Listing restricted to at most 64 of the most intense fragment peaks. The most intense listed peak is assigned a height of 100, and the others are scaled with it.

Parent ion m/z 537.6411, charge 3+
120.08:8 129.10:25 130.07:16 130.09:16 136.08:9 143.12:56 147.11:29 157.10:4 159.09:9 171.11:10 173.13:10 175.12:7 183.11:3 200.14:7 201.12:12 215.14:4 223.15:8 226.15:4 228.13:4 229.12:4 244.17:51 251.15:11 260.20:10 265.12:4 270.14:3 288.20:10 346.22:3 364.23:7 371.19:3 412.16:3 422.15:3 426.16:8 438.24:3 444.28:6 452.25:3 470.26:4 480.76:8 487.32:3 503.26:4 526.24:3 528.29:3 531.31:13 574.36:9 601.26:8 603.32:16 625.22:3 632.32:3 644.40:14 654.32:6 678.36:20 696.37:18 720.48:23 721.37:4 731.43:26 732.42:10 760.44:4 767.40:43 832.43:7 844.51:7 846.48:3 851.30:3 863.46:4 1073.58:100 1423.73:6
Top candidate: HIISSTGALSLSTVPK
Certainty: 99%
Modified residues: none
Intensity explained: 40%
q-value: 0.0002
Protein: Dihydrolipoyl dehydrogenase (NEMVEDRAFT_v1g177276, A7RFT6)
Residues: 201-216
Labelled peaks: y1 147.11, y2 244.17, y4 444.28, y5 531.31, y6 644.40, y7 731.43, y8 844.51, b2 251.15, b3 364.23, b7 696.37, b8 767.40, y1-H2O 129.10, y1-NH3 130.09, y2-H2O 226.15, b3-H2O 346.22, b7-H2O 678.36, a2 223.15

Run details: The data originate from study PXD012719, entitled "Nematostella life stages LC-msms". Sampled organism(s): Nematostella vectensis. Proteolysis: trypsin. Spectra were acquired on Q Exactive. Fragment m/z values are singly charged equivalents where a charge could be assigned, and as recorded otherwise.